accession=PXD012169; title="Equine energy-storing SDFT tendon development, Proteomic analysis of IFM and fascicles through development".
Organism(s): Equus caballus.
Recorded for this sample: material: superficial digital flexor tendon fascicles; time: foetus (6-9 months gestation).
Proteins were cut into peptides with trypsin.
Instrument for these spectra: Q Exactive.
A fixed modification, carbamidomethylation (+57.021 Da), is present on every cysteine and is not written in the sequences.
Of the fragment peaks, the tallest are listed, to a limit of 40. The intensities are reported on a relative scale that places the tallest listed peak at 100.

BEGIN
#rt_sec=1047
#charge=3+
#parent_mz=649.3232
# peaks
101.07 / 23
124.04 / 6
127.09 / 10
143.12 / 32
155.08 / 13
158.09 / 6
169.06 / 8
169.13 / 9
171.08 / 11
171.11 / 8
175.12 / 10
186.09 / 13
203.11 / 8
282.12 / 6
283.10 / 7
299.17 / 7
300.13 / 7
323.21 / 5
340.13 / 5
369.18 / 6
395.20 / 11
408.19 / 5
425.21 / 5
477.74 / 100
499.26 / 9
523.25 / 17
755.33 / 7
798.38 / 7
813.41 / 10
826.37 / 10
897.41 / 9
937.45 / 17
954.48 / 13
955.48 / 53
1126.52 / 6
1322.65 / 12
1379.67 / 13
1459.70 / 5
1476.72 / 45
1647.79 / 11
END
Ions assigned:
175.12,y1 +R
499.26,y5
954.48,y9
477.74,y9++
1126.52,y11 +GD
1322.65,y13 +PV
1379.67,y14 +G
1476.72,y15 +P
1647.79,y17 +GN
171.11,b2 +GI
299.17,b3 +Q
158.09,y1-NH3
425.21,y4-NH3
937.45,y9-NH3
1459.70,y15-NH3
143.12,a2
127.09,int. PG-CO
155.08,int. PG
171.08,int. P[Oxidation]G
186.09,int. QG
300.13,int. QGN
369.18,int. PVGD
523.25,int. PGPVGD
101.07,imm(Q)
Proposed peptide: GIQGNPGPVGDP[Oxidation]GERGPP[Oxidation]GR
Conf.: 0.35
Next best: none
Observed mass: 1944.948 Da